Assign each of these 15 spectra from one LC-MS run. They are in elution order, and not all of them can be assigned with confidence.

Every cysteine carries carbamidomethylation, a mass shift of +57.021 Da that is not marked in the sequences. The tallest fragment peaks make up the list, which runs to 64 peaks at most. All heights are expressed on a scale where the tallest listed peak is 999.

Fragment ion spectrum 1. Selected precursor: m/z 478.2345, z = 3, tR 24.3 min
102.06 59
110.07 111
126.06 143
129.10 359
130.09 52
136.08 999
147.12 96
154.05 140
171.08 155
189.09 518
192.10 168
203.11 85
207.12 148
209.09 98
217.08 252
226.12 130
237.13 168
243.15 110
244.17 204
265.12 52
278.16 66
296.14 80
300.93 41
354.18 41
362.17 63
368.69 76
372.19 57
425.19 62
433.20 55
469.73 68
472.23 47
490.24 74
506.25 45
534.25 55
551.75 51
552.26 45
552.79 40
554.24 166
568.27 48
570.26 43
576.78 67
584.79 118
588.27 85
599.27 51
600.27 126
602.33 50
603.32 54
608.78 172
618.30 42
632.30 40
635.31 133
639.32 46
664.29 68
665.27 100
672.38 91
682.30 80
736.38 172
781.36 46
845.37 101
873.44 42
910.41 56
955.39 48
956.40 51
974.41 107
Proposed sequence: YTSAHHPFTM[+15.9949]PK (99%)
Ion assignments: 147.12 is y1; 244.17 is y2; 639.32 is y5; 736.38 is y6; 368.69 is y6++; 873.44 is y7; 584.79 is y10++; 635.31 is y11++; 265.12 is b2; 129.10 is y1-H2O; 130.09 is y1-NH3; 672.38 is y6-CH4SO; 552.79 is y10-CH4SO++; 603.32 is y11-CH4SO++; 237.13 is a2; 472.23 is precursor-H2O+++; 296.14 is int(SAH); 433.20 is int(SAHH); 110.07 is immonium H; 136.08 is immonium Y
Looks chimeric with: SENKEYQEM[+15.9949]MK/3 at m/z 478.22, with 217.08 is b2; 278.16 is y2; 425.19 is y3; 554.24 is y4; 588.27 is b5; 682.30 is y5; 845.37 is y6; 974.41 is y7

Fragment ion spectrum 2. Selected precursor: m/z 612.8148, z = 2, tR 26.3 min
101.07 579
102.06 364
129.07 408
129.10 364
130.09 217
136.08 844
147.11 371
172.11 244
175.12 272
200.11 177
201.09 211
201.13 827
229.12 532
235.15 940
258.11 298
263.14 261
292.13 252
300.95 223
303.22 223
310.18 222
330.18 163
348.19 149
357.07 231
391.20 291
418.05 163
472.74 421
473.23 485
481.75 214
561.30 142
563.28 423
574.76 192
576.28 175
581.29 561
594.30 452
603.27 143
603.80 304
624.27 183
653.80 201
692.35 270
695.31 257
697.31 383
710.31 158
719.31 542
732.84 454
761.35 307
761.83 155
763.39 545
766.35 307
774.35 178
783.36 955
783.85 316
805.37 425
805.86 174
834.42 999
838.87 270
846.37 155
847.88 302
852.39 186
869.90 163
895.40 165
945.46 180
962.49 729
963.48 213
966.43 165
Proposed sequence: VYQAAMEEKR (99%)
Ion assignments: 175.12 is y1; 303.22 is y2; 561.30 is y4; 692.35 is y5; 763.39 is y6; 834.42 is y7; 962.49 is y8; 481.75 is y8++; 563.28 is y9++; 263.14 is b2; 391.20 is b3; 945.46 is y8-NH3; 472.74 is y8-H2O++; 473.23 is y8-NH3++; 235.15 is a2; 101.07 is immonium Q; 102.06 is immonium E; 136.08 is immonium Y

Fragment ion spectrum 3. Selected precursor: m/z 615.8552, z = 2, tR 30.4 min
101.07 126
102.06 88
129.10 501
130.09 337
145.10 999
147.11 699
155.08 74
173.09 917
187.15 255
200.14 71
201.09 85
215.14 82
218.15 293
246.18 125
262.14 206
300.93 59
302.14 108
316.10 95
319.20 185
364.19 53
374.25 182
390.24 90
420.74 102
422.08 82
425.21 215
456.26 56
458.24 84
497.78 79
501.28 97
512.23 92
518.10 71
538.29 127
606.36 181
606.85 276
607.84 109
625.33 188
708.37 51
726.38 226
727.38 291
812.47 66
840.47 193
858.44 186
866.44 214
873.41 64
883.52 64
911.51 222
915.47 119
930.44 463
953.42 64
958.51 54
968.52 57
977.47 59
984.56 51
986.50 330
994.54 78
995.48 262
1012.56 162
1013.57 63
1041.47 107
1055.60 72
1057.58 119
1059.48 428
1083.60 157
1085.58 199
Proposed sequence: RIAEEAGLATAK with an M+1 precursor (80%)
Ion assignments: 147.11 is y1; 218.15 is y2; 319.20 is y3; 390.24 is y4; 727.38 is b7; 364.19 is b7++; 840.47 is b8; 420.74 is b8++; 911.51 is b9; 456.26 is b9++; 1012.56 is b10; 1083.60 is b11; 129.10 is y1-H2O; 130.09 is y1-NH3; 200.14 is y2-H2O; 1055.60 is y11-H2O; 994.54 is b10-H2O; 497.78 is b10-H2O++; 812.47 is a8; 984.56 is a10; 102.06 is immonium E

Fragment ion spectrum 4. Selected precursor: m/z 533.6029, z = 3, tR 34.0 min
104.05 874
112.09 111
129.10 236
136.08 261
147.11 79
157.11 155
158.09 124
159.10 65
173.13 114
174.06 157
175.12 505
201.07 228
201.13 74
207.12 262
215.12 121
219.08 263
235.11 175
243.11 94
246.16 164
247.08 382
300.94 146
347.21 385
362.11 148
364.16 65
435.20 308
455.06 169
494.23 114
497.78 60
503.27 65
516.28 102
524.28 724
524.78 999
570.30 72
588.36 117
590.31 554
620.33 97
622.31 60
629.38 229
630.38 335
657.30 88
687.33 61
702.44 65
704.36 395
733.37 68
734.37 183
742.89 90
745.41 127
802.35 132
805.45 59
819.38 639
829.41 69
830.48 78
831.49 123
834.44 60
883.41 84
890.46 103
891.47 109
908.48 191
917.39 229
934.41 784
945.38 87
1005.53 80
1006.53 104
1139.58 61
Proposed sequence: AGNITKEDLYEAM[+15.9949]K (90%)
Ion assignments: 147.11 is y1; 494.23 is y4; 657.30 is y5; 622.31 is y10++; 243.11 is b3; 829.41 is b8; 129.10 is y1-H2O; 215.12 is a3; 104.05 is immonium M; 136.08 is immonium Y
Looks chimeric with: MDDNGWTAR/2 at m/z 533.23, with 175.12 is y1; 246.16 is y2; 247.08 is b2; 347.21 is y3; 362.11 is b3; 590.31 is y5; 704.36 is y6; 819.38 is y7; 934.41 is y8

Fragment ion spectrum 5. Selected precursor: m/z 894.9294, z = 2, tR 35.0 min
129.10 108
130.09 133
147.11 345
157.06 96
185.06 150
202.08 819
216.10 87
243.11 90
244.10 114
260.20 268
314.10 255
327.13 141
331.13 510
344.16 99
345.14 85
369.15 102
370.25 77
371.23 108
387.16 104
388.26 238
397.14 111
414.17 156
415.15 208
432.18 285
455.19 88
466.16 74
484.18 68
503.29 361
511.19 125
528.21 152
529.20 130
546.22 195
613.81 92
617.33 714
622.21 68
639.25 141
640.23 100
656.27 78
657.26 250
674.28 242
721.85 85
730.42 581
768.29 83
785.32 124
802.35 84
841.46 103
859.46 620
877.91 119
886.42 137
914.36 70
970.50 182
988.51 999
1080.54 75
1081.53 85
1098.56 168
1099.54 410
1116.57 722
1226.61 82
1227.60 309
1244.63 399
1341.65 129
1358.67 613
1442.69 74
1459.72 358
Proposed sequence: ITESDYNYINEKGDK (60%)
Ion assignments: 147.11 is y1; 1080.54 is y9; 130.09 is y1-NH3; 886.42 is precursor-NH3++

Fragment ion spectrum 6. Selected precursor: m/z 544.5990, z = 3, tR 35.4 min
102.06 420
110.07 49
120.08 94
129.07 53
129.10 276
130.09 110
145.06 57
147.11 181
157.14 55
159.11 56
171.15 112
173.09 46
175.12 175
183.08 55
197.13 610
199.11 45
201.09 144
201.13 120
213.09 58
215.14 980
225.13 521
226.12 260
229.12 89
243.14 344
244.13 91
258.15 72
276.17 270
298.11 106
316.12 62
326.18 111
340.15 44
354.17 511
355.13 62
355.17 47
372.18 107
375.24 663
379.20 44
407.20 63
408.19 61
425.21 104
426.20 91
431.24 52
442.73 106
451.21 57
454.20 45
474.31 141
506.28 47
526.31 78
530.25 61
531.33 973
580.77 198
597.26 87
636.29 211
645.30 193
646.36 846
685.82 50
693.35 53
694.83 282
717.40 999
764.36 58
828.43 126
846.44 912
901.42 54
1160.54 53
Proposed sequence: GSVVETGTHDELMEK (99%)
Ion assignments: 147.11 is y1; 407.20 is y3; 764.36 is y6; 901.42 is y7; 451.21 is y7++; 530.25 is y9++; 1160.54 is y10; 580.77 is y10++; 645.30 is y11++; 694.83 is y12++; 145.06 is b2; 244.13 is b3; 129.10 is y1-H2O; 130.09 is y1-NH3; 258.15 is y2-H2O; 636.29 is y11-H2O++; 685.82 is y12-H2O++; 226.12 is b3-H2O; 102.06 is immonium E; 110.07 is immonium H
Looks chimeric with: ELEADGVVTR/2 at m/z 544.79, with 175.12 is y1; 243.14 is b2; 276.17 is y2; 372.18 is b3; 375.24 is y3; 474.31 is y4; 531.33 is y5; 646.36 is y6; 717.40 is y7; 846.44 is y8

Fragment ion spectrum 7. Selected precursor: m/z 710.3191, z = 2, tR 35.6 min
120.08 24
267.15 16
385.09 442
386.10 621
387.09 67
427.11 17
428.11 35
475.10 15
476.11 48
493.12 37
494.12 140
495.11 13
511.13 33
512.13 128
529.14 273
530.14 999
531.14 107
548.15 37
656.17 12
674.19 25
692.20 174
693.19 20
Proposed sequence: FFNQNEYQDSK (60%)
Ion assignments: 267.15 is a2; 120.08 is immonium F

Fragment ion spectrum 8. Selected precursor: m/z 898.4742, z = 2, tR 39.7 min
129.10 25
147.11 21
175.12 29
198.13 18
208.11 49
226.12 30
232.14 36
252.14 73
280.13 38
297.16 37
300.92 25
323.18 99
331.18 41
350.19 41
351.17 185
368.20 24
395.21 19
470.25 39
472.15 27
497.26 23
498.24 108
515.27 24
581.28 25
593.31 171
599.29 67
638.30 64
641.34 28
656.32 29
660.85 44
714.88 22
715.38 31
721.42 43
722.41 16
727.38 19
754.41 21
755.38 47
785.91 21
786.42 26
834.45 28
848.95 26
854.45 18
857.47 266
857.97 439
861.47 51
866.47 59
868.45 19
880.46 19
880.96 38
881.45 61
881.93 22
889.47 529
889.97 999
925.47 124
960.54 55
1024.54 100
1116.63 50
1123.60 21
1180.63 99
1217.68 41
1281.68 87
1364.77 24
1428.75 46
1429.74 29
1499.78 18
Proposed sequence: QPAAFTGVVGM[+15.9949]KPTYGR (99%)
Ion assignments: 175.12 is y1; 232.14 is y2; 395.21 is y3; 593.31 is y5; 721.42 is y6; 868.45 is y7; 925.47 is y8; 1024.54 is y9; 1123.60 is y10; 1180.63 is y11; 1281.68 is y12; 641.34 is y12++; 1428.75 is y13; 714.88 is y13++; 1499.78 is y14; 785.91 is y15++; 834.45 is y16++; 226.12 is b2; 297.16 is b3; 368.20 is b4; 515.27 is b5; 861.47 is y8-CH4SO; 960.54 is y9-CH4SO; 1116.63 is y11-CH4SO; 1217.68 is y12-CH4SO; 208.11 is b2-H2O; 280.13 is b3-NH3; 350.19 is b4-H2O; 351.17 is b4-NH3; 497.26 is b5-H2O; 498.24 is b5-NH3; 599.29 is b6-NH3; 656.32 is b7-NH3; 755.38 is b8-NH3; 854.45 is b9-NH3; 198.13 is a2; 866.47 is precursor-CH4SO++; 889.47 is precursor-H2O++; 889.97 is precursor-NH3++; 715.38 is y13++ 13C; 786.42 is y15++ 13C

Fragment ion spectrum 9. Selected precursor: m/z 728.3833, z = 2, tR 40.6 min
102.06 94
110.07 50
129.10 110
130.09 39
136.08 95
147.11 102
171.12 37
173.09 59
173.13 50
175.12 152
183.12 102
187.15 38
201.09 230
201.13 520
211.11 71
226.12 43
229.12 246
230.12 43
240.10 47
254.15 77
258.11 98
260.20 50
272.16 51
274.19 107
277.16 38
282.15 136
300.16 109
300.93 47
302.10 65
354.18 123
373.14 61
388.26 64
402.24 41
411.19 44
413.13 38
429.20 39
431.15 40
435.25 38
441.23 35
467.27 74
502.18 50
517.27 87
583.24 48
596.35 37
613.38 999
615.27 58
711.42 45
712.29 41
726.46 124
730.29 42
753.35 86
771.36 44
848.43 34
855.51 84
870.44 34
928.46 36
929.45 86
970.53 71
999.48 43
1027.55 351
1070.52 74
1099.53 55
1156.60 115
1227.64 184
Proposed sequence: EVAEGDEIPQQLK (99%)
Ion assignments: 147.11 is y1; 260.20 is y2; 388.26 is y3; 613.38 is y5; 726.46 is y6; 855.51 is y7; 970.53 is y8; 1027.55 is y9; 1156.60 is y10; 1227.64 is y11; 229.12 is b2; 300.16 is b3; 429.20 is b4; 129.10 is y1-H2O; 130.09 is y1-NH3; 596.35 is y5-NH3; 211.11 is b2-H2O; 282.15 is b3-H2O; 411.19 is b4-H2O; 583.24 is b6-H2O; 712.29 is b7-H2O; 102.06 is a1; 201.13 is a2; 272.16 is a3; 171.12 is int(VA); 173.09 is int(AE-CO); 201.09 is int(AE); 226.12 is int(PQ); 240.10 is int(AEG-H2O); 258.11 is int(AEG); 302.10 is int(EGD); 354.18 is int(PQQ); 373.14 is int(AEGD); 431.15 is int(EGDE); 467.27 is int(IPQQ)

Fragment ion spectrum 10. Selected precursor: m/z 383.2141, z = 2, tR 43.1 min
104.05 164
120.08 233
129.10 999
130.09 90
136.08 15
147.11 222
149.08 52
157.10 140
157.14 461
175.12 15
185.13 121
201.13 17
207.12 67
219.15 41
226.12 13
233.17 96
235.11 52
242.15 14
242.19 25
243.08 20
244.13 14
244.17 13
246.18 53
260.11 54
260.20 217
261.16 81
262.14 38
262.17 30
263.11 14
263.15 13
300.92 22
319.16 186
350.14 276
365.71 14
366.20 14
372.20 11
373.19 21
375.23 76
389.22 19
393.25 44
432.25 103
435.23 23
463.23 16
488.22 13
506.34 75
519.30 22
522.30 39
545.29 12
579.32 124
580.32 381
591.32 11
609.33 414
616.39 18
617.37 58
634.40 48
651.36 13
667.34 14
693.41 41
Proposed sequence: GVSFDLK (90%)
Ion assignments: 147.11 is y1; 260.20 is y2; 375.23 is y3; 522.30 is y4; 609.33 is y5; 157.10 is b2; 244.13 is b3; 130.09 is y1-NH3; 242.19 is y2-H2O; 591.32 is y5-H2O; 226.12 is b3-H2O; 373.19 is b4-H2O; 488.22 is b5-H2O; 129.10 is a2; 207.12 is int(SF-CO); 235.11 is int(SF); 263.11 is int(FD); 350.14 is int(SFD); 463.23 is int(SFDL); 120.08 is immonium F

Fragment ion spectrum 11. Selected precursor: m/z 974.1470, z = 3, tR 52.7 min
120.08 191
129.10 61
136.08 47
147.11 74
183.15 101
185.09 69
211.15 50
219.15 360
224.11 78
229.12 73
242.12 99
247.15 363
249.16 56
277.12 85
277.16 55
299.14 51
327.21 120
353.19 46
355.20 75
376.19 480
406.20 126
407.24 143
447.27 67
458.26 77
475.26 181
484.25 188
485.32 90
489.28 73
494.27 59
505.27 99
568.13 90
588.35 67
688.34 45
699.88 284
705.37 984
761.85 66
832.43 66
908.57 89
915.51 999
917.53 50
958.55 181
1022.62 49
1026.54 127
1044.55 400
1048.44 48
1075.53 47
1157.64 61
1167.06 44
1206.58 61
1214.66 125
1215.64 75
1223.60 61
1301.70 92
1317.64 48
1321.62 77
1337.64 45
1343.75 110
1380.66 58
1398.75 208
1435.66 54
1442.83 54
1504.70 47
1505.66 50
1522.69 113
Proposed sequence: VFEVLDEKDMDNSPSGIEPIPNSPYK (99%)
Ion assignments: 147.11 is y1; 407.24 is y3; 494.27 is y4; 705.37 is y6; 353.19 is y6++; 915.51 is y8; 458.26 is y8++; 1044.55 is y9; 1157.64 is y10; 1214.66 is y11; 1301.70 is y12; 1398.75 is y13; 699.88 is y13++; 1167.06 is y21++; 1223.60 is y22++; 1337.64 is y24++; 247.15 is b2; 376.19 is b3; 475.26 is b4; 588.35 is b5; 1206.58 is b10; 1321.62 is b11; 1435.66 is b12; 1522.69 is b13; 761.85 is b13++; 129.10 is y1-H2O; 688.34 is y6-NH3; 1026.54 is y9-H2O; 1505.66 is b13-NH3; 219.15 is a2; 447.27 is a4; 183.15 is int(PI-CO); 185.09 is int(SP); 211.15 is int(PI); 224.11 is int(PSG-H2O); 229.12 is int(EV); 242.12 is int(PSG); 277.12 is int(FE); 299.14 is int(NSP); 355.20 is int(PSGI); 484.25 is int(PSGIE); 489.28 is int(FEVL); 120.08 is immonium F; 136.08 is immonium Y

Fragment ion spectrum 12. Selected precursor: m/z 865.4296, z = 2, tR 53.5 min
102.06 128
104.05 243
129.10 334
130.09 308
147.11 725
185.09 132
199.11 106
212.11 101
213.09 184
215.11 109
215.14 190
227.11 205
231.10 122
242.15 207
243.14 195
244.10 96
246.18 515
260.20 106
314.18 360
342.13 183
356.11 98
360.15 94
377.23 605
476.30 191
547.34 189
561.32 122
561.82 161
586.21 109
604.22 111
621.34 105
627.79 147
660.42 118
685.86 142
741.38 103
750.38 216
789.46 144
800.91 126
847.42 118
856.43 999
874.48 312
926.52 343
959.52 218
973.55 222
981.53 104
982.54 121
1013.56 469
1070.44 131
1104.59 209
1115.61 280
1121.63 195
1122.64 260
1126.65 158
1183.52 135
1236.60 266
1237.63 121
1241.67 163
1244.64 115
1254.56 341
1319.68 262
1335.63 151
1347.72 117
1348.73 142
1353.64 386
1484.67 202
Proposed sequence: ETEEDLSHELAVMVK (99%)
Ion assignments: 147.11 is y1; 246.18 is y2; 377.23 is y3; 476.30 is y4; 547.34 is y5; 660.42 is y6; 789.46 is y7; 926.52 is y8; 1013.56 is y9; 1126.65 is y10; 1241.67 is y11; 621.34 is y11++; 685.86 is y12++; 750.38 is y13++; 800.91 is y14++; 231.10 is b2; 360.15 is b3; 604.22 is b5; 1070.44 is b9; 1183.52 is b10; 1254.56 is b11; 627.79 is b11++; 1353.64 is b12; 1484.67 is b13; 129.10 is y1-H2O; 130.09 is y1-NH3; 741.38 is y13-H2O++; 213.09 is b2-H2O; 342.13 is b3-H2O; 586.21 is b5-H2O; 1335.63 is b12-H2O; 102.06 is a1; 856.43 is precursor-H2O++; 215.14 is int(EL-CO); 243.14 is int(EL); 314.18 is int(ELA); 104.05 is immonium M

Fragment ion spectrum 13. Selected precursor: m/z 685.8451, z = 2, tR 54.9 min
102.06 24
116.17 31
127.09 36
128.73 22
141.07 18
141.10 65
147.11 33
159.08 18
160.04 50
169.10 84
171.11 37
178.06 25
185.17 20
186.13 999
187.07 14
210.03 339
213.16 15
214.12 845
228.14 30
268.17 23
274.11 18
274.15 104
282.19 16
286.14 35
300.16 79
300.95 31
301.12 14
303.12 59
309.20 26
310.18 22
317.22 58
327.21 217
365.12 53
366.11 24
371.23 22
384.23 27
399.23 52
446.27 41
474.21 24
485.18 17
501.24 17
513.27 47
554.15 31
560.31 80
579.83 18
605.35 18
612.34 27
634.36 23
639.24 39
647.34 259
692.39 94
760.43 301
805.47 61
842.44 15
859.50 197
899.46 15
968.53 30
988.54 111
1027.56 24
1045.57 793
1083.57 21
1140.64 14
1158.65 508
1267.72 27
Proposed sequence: GTEDYISSVLMR (90%)
Ion assignments: 605.35 is y5; 692.39 is y6; 805.47 is y7; 968.53 is y8; 1083.57 is y9; 159.08 is b2; 141.07 is b2-H2O; 102.06 is immonium E
Looks chimeric with: NVIGEVLSNEGLK/2 at m/z 686.39, with 147.11 is y1; 214.12 is b2; 317.22 is y3; 327.21 is b3; 384.23 is b4; 446.27 is y4; 513.27 is b5; 560.31 is y5; 612.34 is b6; 647.34 is y6; 760.43 is y7; 859.50 is y8; 988.54 is y9; 1045.57 is y10; 1158.65 is y11

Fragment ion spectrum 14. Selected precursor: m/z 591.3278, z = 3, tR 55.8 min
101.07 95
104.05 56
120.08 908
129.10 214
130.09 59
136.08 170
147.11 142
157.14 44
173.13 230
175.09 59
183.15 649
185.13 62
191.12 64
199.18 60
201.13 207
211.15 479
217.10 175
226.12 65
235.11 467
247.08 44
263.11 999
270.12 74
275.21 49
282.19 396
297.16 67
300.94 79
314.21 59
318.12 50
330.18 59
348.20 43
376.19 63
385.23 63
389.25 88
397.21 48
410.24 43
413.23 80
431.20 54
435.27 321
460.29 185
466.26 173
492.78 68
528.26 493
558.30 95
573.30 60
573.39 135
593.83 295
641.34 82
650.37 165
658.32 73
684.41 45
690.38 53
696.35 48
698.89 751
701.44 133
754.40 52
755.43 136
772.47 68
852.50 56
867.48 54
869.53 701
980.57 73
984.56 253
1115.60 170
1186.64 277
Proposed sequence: FDLPLAMDPAQIANKK (99%)
Ion assignments: 147.11 is y1; 275.21 is y2; 389.25 is y3; 460.29 is y4; 701.44 is y6; 772.47 is y7; 869.53 is y8; 435.27 is y8++; 984.56 is y9; 492.78 is y9++; 1115.60 is y10; 558.30 is y10++; 1186.64 is y11; 593.83 is y11++; 650.37 is y12++; 698.89 is y13++; 466.26 is y13+++; 755.43 is y14++; 263.11 is b2; 376.19 is b3; 129.10 is y1-H2O; 130.09 is y1-NH3; 684.41 is y6-NH3; 852.50 is y8-NH3; 690.38 is y13-NH3++; 235.11 is a2; 348.20 is a3; 157.14 is int(LA-CO); 183.15 is int(LP-CO); 185.13 is int(LA); 211.15 is int(LP); 247.08 is int(MD); 282.19 is int(PLA); 297.16 is int(PAQ); 318.12 is int(AMD); 410.24 is int(PAQI); 431.20 is int(LAMD); 528.26 is int(PLAMD); 101.07 is immonium Q; 104.05 is immonium M; 120.08 is immonium F

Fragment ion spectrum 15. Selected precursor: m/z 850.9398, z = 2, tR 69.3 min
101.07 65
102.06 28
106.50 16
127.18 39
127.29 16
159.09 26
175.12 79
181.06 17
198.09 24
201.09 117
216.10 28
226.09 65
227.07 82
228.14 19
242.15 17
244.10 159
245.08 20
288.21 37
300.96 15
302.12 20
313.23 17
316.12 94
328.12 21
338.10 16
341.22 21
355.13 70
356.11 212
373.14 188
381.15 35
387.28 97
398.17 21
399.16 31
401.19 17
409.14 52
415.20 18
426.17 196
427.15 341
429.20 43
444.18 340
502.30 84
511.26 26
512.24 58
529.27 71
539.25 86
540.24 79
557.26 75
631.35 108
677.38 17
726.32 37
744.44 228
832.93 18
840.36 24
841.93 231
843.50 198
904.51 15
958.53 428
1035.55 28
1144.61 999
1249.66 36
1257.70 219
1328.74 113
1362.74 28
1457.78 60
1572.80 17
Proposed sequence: QDEAIWDVLEDVIR (99%)
Ion assignments: 175.12 is y1; 288.21 is y2; 387.28 is y3; 502.30 is y4; 631.35 is y5; 744.44 is y6; 843.50 is y7; 958.53 is y8; 1144.61 is y9; 1257.70 is y10; 1328.74 is y11; 1457.78 is y12; 1572.80 is y13; 244.10 is b2; 373.14 is b3; 444.18 is b4; 557.26 is b5; 226.09 is b2-H2O; 227.07 is b2-NH3; 355.13 is b3-H2O; 356.11 is b3-NH3; 426.17 is b4-H2O; 427.15 is b4-NH3; 539.25 is b5-H2O; 540.24 is b5-NH3; 726.32 is b6-NH3; 840.36 is b7-H2O; 101.07 is a1; 216.10 is a2; 529.27 is a5; 841.93 is precursor-H2O++; 201.09 is int(EA); 302.12 is int(WD); 316.12 is int(DEA); 415.20 is int(IWD); 429.20 is int(DEAI); 102.06 is immonium E; 159.09 is immonium W

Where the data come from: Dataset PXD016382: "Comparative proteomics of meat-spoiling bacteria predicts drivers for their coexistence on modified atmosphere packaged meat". Sample conditions: material: bacterial cells; medium: meat simulation medium; time: exponential growth phase. The protease here was trypsin. Instrument used: Q Exactive HF-X. Fragmentation used: HCD.